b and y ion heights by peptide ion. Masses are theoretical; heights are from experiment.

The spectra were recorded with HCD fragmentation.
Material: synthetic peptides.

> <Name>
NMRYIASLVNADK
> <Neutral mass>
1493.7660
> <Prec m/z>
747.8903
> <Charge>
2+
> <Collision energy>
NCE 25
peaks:
• 749.3763 → 100 "b6"
• 1048.5608 → 81 "b9"
• 447.2198 → 75 "y4"
• 949.4924 → 70 "b8"
• 262.1397 → 63 "y2"
• 147.1128 → 58 "y1"
• 1348.6678 → 51 "b12"
• 546.2882 → 38 "y5"
• 333.1768 → 34 "y3"
• 678.3392 → 34 "b5"
• 1233.6409 → 31 "b11"
• 1162.6038 → 30 "b10"
• 836.4083 → 28 "b7"
• 617.3240 → 25 "b11^2"
• 746.4043 → 24 "y7"
• 524.7841 → 13 "b9^2"
• 1093.5887 → 12 "y10"
• 402.1918 → 10 "b3"
• 817.4414 → 9 "y8"
• 930.5255 → 8 "y9"

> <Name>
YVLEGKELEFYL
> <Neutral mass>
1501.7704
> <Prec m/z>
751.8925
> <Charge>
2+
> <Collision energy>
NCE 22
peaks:
• 1208.6198 → 100 "b10"
• 295.1652 → 66 "y2"
• 1240.6460 → 56 "y10"
• 263.1390 → 54 "b2"
• 686.3452 → 44 "b11^2"
• 1061.5514 → 43 "b9"
• 604.8135 → 37 "b10^2"
• 998.5193 → 26 "y8"
• 1127.5619 → 25 "y9"
• 620.8266 → 19 "y10^2"
• 376.2231 → 15 "b3"
• 932.5088 → 15 "b8"
• 442.2336 → 15 "y3"
• 505.2657 → 14 "b4"
• 1371.6831 → 8 "b11"
• 531.2793 → 7 "b9^2"
• 571.2762 → 6 "y4"
• 132.1019 → 5 "y1"
• 819.4247 → 4 "b7"
• 670.3608 → 3 "y11^2"
• 690.3821 → 3 "b6"
• 941.4979 → 3 "y7"
• 562.2871 → 2 "b5"
• 1339.7144 → 2 "y11"

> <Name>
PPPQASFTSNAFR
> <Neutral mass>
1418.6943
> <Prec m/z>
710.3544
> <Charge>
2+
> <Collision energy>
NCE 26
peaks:
• 661.8280 → 100 "y12^2"
• 613.3016 → 34 "y11^2"
• 1225.5961 → 19 "y11"
• 1000.4847 → 7 "y9"
• 929.4476 → 5 "y8"
• 195.1128 → 5 "b2"
• 695.3471 → 2 "y6"
• 842.4155 → 2 "y7"
• 1128.5432 → 2 "y10"
• 1322.6488 → 2 "y12"
• 594.2994 → 1 "y5"
• 175.1190 → 1 "y1"
• 420.2242 → 1 "b4"
• 491.2613 → 1 "b5"
• 564.7753 → 1 "y10^2"
• 1098.5215 → 1 "b11"
• 578.2933 → 1 "b6"
• 1245.5898 → 1 "b12"

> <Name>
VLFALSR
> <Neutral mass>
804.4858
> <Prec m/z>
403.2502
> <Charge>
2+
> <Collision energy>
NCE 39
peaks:
• 593.3406 → 100 "y5"
• 446.2722 → 59 "y4"
• 175.1190 → 44 "y1"
• 375.2350 → 25 "y3"
• 213.1598 → 20 "b2"
• 706.4246 → 15 "y6"
• 262.1510 → 14 "y2"
• 360.2282 → 1 "b3"
• 431.2653 → 1 "b4"

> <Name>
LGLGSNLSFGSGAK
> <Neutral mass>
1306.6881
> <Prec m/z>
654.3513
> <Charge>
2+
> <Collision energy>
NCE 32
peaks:
• 1024.5059 → 100 "y11"
• 653.3253 → 99 "y7"
• 171.1128 → 45 "b2"
• 766.4094 → 43 "y8"
• 566.2933 → 36 "y6"
• 419.2249 → 35 "y5"
• 880.4523 → 35 "y9"
• 967.4843 → 32 "y10"
• 147.1128 → 27 "y1"
• 1194.6113 → 20 "y13"
• 569.2986 → 14 "y12^2"
• 275.1714 → 14 "y3"
• 284.1969 → 12 "b3"
• 362.2034 → 12 "y4"
• 655.3774 → 8 "b7"
• 1137.5898 → 8 "y12"
• 542.2933 → 8 "b6"
• 341.2183 → 7 "b4"
• 597.8093 → 5 "y13^2"
• 327.1663 → 5 "y7^2"
• 889.4778 → 4 "b9"
• 428.2504 → 3 "b5"
• 218.1499 → 3 "y2"

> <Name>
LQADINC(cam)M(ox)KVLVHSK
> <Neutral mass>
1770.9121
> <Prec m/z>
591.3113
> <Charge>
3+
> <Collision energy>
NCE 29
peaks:
• 765.8920 → 100 "y13^2"
• 242.1499 → 36 "b2"
• 672.8600 → 18 "y11^2"
• 730.3734 → 16 "y12^2"
• 371.2037 → 15 "y3"
• 616.3179 → 13 "y10^2"
• 829.9213 → 11 "y14^2"
• 234.1448 → 10 "y2"
• 583.3562 → 7 "y5"
• 470.2722 → 7 "y4"
• 682.4246 → 5 "y6"
• 559.2964 → 5 "y9^2"
• 313.1870 → 4 "b3"
• 147.1128 → 4 "y1"
• 810.5196 → 3 "y7"
• 957.5550 → 2 "y8"
• 1117.5857 → 2 "y9"
• 428.2140 → 2 "b4"

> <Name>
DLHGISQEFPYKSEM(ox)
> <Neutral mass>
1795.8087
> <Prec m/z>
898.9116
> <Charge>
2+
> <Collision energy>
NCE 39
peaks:
• 423.1987 → 100 "b4"
• 366.1772 → 80 "b3"
• 166.0532 → 40 "y1"
• 536.2827 → 39 "b5"
• 880.4159 → 28 "b8"
• 510.2228 → 25 "y4"
• 770.3389 → 19 "y6"
• 623.3148 → 14 "b6"
• 751.3734 → 10 "b7"
• 1027.4844 → 10 "b9"
• 382.1279 → 5 "y3"
• 673.2861 → 4 "y5"
• 295.0958 → 4 "y2"
• 917.4073 → 3 "y7"
• 440.7116 → 2 "b8^2"
• 229.1183 → 2 "b2"
• 644.3038 → 2 "b11^2"
• 1124.5371 → 2 "b10"

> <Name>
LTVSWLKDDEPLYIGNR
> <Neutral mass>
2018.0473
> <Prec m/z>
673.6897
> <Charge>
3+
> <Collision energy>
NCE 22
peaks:
• 416.7374 → 100 "y7^2"
• 622.3307 → 55 "y5"
• 459.2674 → 42 "y4"
• 346.1833 → 39 "y3"
• 642.8271 → 34 "b11^2"
• 902.9650 → 29 "y15^2"
• 215.1390 → 26 "b2"
• 853.4308 → 23 "y14^2"
• 1187.5942 → 19 "b10"
• 832.4676 → 17 "y7"
• 699.3692 → 14 "b12^2"
• 594.3008 → 13 "b10^2"
• 311.6690 → 12 "y5^2"
• 780.9009 → 11 "b13^2"
• 716.8752 → 10 "y12^2"
• 735.4148 → 10 "y6"
• 809.9149 → 9 "y13^2"
• 660.3331 → 7 "y11^2"
• 953.4889 → 6 "y16^2"
• 401.2395 → 6 "b4"
• 529.7795 → 4 "b9^2"
• 1397.7311 → 4 "b12"
• 837.4429 → 3 "b14^2"
• 587.3188 → 3 "b5"
• 289.1619 → 2 "y2"
• 1058.5516 → 2 "b9"
• 314.2074 → 2 "b3"
• 230.1373 → 2 "y4^2"
• 481.2587 → 1 "y8^2"
• 175.1190 → 1 "y1"
• 961.5101 → 1 "y8"
• 943.5247 → 1 "b8"
• 472.2660 → 1 "b8^2"
• 1560.7944 → 1 "b13"
• 1191.5641 → 1 "y10"
• 1076.5371 → 1 "y9"
• 1284.6471 → 1 "b11"
• 1319.6591 → 1 "y11"
• 865.9536 → 1 "b15^2"
• 414.7525 → 1 "b7^2"
• 368.2110 → 1 "y6^2"
• 538.7722 → 1 "y9^2"

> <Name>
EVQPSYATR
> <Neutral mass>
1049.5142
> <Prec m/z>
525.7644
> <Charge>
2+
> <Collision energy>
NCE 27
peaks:
• 694.3519 → 100 "y6"
• 347.6796 → 38 "y6^2"
• 347.2037 → 18 "y3"
• 822.4105 → 13 "y7"
• 357.1768 → 12 "b3"
• 229.1183 → 10 "b2"
• 597.2991 → 9 "y5"
• 276.1666 → 7 "y2"
• 510.2671 → 6 "y4"
• 411.7089 → 4 "y7^2"
• 299.1532 → 4 "y5^2"
• 175.1190 → 3 "y1"
• 461.2431 → 1 "y8^2"
• 255.6372 → 1 "y4^2"
• 921.4789 → 1 "y8"
• 454.2296 → 1 "b4"
• 541.2617 → 1 "b5"
• 775.3621 → 1 "b7"

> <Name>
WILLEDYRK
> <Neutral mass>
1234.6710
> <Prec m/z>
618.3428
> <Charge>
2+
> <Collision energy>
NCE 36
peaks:
• 936.5149 → 100 "y7"
• 466.2773 → 67 "y3"
• 823.4308 → 42 "y6"
• 300.1707 → 41 "b2"
• 710.3468 → 26 "y5"
• 1049.5990 → 17 "y8"
• 581.3042 → 12 "y4"
• 413.2547 → 5 "b3"
• 147.1128 → 5 "y1"
• 468.7611 → 2 "y7^2"
• 412.2191 → 2 "y6^2"

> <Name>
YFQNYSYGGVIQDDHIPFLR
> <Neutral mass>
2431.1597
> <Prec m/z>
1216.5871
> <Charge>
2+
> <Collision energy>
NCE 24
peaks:
• 532.3242 → 100 "y4"
• 1900.8501 → 24 "b16"
• 1140.5796 → 19 "y9"
• 1466.7750 → 18 "y13"
• 1253.6637 → 16 "y10"
• 175.1190 → 12 "y1"
• 997.4919 → 11 "y17^2"
• 1716.8704 → 11 "y15"
• 782.4672 → 11 "y6"
• 897.4941 → 11 "y7"
• 716.3038 → 10 "b5"
• 645.4083 → 9 "y5"
• 1012.5211 → 8 "y8"
• 1061.5212 → 8 "y18^2"
• 1179.5105 → 7 "b10"
• 1629.8384 → 6 "y14"
• 1409.7535 → 4 "y12"
• 1535.6802 → 4 "b13"
• 1787.7660 → 3 "b15"
• 553.2405 → 3 "b4"
• 1292.5946 → 3 "b11"
• 1650.7070 → 3 "b14"
• 940.4705 → 3 "y16^2"
• 1072.9893 → 3 "b18^2"
• 966.3992 → 3 "b7"